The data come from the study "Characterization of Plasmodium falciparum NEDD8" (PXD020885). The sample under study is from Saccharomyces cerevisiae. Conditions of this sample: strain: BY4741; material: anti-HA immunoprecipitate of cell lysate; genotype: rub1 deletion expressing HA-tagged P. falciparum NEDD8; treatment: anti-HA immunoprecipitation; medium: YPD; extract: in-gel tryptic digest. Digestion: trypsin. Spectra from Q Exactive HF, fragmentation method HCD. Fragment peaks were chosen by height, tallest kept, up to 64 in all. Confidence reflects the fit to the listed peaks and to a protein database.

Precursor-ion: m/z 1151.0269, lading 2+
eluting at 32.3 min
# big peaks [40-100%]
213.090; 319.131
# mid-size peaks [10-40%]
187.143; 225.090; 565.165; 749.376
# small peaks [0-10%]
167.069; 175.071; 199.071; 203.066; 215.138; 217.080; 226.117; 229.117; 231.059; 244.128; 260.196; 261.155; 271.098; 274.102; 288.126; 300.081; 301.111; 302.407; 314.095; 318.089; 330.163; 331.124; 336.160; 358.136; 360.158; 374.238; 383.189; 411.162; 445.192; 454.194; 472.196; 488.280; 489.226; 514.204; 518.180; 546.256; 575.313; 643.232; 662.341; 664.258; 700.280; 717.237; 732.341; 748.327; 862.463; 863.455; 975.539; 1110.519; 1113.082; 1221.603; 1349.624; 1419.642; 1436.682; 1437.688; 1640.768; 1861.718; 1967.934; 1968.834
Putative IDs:
  TLDDSEGFSQDMLISSSNLNK, probability 0.99
Matched intensity: 25%; Cleavages seen: 14 of 20; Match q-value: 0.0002; From protein: Protein SST2 (SST2, P11972); Position in protein: 400-420; Species: Saccharomyces cerevisiae
Peak identities: 261.155 [y2], 374.238 [y3], 488.280 [y4], 575.313 [y5], 662.341 [y6], 749.376 [y7], 862.463 [y8], 975.539 [y9], 1221.603 [y11], 1436.682 [y13], 1640.768 [y15], 215.138 [b2], 330.163 [b3], 445.192 [b4], 244.128 [y2-NH3], 732.341 [y7-NH3], 514.204 [b5-H2O], 700.280 [b7-H2O], 187.143 [a2], 274.102 [internal SEG], 300.081 [internal DDS-H2O], 318.089 [internal DDS], 331.124 [internal SQD], 360.158 [internal DML], 1437.688 [y13 isotope]